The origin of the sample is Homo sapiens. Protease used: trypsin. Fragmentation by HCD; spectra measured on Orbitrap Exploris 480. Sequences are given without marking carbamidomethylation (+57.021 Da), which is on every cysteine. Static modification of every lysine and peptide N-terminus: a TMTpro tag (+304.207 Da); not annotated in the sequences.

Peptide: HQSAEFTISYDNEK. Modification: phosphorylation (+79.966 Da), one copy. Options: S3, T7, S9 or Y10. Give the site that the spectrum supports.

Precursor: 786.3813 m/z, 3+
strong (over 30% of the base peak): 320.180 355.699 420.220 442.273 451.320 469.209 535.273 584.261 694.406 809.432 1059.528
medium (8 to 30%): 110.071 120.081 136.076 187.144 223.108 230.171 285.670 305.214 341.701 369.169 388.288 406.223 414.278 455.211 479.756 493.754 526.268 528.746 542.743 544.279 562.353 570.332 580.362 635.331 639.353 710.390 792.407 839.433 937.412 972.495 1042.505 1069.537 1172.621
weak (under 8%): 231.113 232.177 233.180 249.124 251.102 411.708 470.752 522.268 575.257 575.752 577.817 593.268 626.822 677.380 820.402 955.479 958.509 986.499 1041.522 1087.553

The signal assigned to b(3)++ at 369.169, b(5)++ at 469.209 and b(6)++ at 542.743 is compatible with S3 and not with T7. Supporting ion data: b(5)++ at 469.209, b(6)++ at 542.743 and y(6) at 1059.528. Fit: S3, not S9. On the basis of b(5)++ at 469.209, y(5) at 972.495 and y(6) at 1059.528, the site that fits is S3, not Y10. The modification sits at S3, so the peptide is HQS(ph)AEFTISYDNEK.

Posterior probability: 99%
What each peak is: 451.32 = y(1) +K, 580.36 = y(2) +E, 694.41 = y(3) +N, 809.43 = y(4) +D, 972.50 = y(5) +Y, 1059.53 = y(6) +S, 1172.62 = y(7) +I, 442.27 = b(1) +H, 570.33 = b(2) +Q, 285.67 = b(2)++, 369.17 = b(3)++ +S(ph), 937.41 = b(5) +AE, 469.21 = b(5)++, 542.74 = b(6)++ +F, 593.27 = b(7)++ +T, 562.35 = y(2)-H2O, 677.38 = y(3)-NH3, 792.41 = y(4)-NH3, 1041.52 = y(6)-H2O, 1042.51 = y(6)-NH3, 639.35 = b(3)-H3PO4, 320.18 = b(3)-H3PO4++, 710.39 = b(4)-H3PO4, 355.70 = b(4)-H3PO4++, 839.43 = b(5)-H3PO4, 420.22 = b(5)-H3PO4++, 986.50 = b(6)-H3PO4, 493.75 = b(6)-H3PO4++, 1087.55 = b(7)-H3PO4, 544.28 = b(7)-H3PO4++, 584.26 = b(7)-H2O++, 414.28 = a(1), 223.11 = int. SY-CO, 231.11 = int. FT-H2O, 249.12 = int. FT, 251.10 = int. SY, 110.07 = imm. H, 120.08 = imm. F, 136.08 = imm. Y, 305.21 = whole tag